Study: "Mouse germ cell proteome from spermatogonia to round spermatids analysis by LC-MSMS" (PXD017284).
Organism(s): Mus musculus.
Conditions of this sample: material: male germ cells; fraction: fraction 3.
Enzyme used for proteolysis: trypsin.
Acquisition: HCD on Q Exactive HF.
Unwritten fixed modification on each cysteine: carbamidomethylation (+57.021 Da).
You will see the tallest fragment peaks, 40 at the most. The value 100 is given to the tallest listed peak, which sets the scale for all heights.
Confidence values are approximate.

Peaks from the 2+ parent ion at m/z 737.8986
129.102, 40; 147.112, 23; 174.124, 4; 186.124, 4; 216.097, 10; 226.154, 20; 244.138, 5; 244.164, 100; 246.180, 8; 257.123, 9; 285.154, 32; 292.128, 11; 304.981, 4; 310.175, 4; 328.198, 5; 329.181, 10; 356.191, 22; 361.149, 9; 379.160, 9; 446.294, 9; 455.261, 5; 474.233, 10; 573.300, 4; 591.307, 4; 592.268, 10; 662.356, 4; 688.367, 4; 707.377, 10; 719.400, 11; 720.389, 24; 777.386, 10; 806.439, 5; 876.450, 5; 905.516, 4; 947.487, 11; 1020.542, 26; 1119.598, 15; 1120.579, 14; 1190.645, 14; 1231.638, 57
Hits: not identified
Neutral mass: 1473.783 Da